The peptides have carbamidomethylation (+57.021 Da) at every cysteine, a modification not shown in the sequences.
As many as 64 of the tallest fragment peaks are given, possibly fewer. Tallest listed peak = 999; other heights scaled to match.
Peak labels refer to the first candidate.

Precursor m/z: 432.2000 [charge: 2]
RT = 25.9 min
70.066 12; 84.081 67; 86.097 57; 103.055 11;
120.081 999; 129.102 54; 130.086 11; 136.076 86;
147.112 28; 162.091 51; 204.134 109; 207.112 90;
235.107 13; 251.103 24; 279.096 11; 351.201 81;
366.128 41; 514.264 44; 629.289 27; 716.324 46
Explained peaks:
84.08 immonium K-NH3
120.08 immonium F
129.10 y1-H2O
130.09 y1-NH3
136.08 immonium Y
147.11 y1
204.13 y2
207.11 a2
235.11 b2
251.10 int(DY-CO)
279.10 int(DY)
351.20 y3
366.13 int(SDY)
514.26 y4
629.29 y5
716.32 y6
Likeliest peptide: FSDYFGK
ID confidence: 0.99
Lower-ranked matches: none close
Chemical formula: C42H54N8O12; Precursor error: -0.8 ppm; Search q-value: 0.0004; From protein: Venom protein (A0A646QFF7); Observed mass: 862.385 Da

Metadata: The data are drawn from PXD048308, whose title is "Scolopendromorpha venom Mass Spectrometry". The protease here was trypsin. Instrument = Q Exactive HF.